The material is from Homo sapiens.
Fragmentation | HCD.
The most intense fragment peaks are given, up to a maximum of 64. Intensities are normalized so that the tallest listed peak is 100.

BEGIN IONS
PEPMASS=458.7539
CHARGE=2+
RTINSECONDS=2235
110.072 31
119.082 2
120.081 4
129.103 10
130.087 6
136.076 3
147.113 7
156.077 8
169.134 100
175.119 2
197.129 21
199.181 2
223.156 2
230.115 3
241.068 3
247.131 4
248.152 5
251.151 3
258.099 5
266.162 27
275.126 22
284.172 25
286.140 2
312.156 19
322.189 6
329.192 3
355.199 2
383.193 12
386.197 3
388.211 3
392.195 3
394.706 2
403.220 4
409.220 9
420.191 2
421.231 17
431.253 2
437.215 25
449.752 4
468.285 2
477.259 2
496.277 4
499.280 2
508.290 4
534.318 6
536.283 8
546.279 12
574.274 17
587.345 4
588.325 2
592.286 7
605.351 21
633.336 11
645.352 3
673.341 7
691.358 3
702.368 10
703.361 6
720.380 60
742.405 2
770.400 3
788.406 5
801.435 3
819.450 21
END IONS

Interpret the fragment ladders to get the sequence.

Neutral precursor mass: 915.493 Da, from m/z 458.7539 at charge 2+.

Reading from the C-terminal end, the y series starts at water plus a proton (19.018):
y1 147.113: +128.095 = K
y2 284.172: +137.059 = H
y3 421.231: +137.059 = H
y4 534.318: +113.087 = L/I
y5 605.351: +71.033 = A
y6 720.380: +115.029 = D
y7 819.450: +99.070 = V
From the last y ion to the intact peptide (MH+): 97.05 = P

b ladder, read from the N-terminal end, beginning with a proton (1.007):
b2 197.129: +196.122 = perhaps P + V (order unknown)
b3 312.156: +115.027 = D
b4 383.193: +71.037 = A
b5 496.277: +113.084 = L/I
b6 633.336: +137.059 = H
b7 770.400: +137.064 = H
Subtract the last b ion from the whole peptide (MH+, less water): 128.09 = K

This spectrum was matched to PVDALHHK, which has a computed mass of 915.493 Da. Telling L from I takes more than these masses.

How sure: confident
Ion assignments: 147.113 [y1] | 284.172 [y2] | 421.231 [y3] | 534.318 [y4] | 605.351 [y5] | 720.380 [y6] | 819.450 [y7] | 197.129 [b2] | 312.156 [b3] | 383.193 [b4] | 496.277 [b5] | 633.336 [b6] | 770.400 [b7] | 129.103 [y1-H2O] | 130.087 [y1-NH3] | 266.162 [y2-H2O] | 403.220 [y3-H2O] | 588.325 [y5-NH3] | 702.368 [y6-H2O] | 801.435 [y7-H2O] | 169.134 [a2] | 355.199 [a4] | 468.285 [a5] | 742.405 [a7] | 449.752 [parent-H2O(2+)] | 223.156 [internal LH-CO] | 247.131 [internal HH-CO] | 251.151 [internal LH] | 275.126 [internal HH] | 286.140 [internal VDA] | 322.189 [internal ALH] | 388.211 [internal LHH] | 437.215 [internal DALH] | 110.072 [imm H]